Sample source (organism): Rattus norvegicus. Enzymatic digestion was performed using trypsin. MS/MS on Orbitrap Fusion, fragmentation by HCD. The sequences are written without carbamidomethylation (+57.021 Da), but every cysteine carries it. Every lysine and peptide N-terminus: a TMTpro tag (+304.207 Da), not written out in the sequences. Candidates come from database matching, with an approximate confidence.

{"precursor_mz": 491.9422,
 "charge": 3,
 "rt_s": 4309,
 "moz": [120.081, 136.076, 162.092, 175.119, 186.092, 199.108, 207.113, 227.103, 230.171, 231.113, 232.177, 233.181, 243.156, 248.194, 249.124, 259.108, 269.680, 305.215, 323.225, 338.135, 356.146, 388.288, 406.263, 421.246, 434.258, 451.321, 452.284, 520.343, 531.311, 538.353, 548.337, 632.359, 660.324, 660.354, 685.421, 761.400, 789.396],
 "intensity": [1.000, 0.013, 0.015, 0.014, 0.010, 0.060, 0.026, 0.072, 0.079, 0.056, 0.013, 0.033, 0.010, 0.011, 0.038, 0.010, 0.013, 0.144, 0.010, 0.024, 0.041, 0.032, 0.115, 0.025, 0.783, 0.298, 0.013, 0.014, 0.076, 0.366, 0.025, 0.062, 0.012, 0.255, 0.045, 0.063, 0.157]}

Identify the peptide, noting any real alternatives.
- EPEEFSK: strong, 95%

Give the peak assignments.
immonium F = 120.081; b1 = 434.258; y2 = 538.353; y1 = 451.321; b3 = 660.354; b4 = 789.396; tag ion = 305.215; a1 = 406.263; b2 = 531.311; internal PE = 227.103; a4 = 761.400; a3 = 632.359; internal PE-CO = 199.108; y3 = 685.421; internal PEE = 356.146; internal PEE-H2O = 338.135; y2-H2O = 520.343; y2^2 = 269.680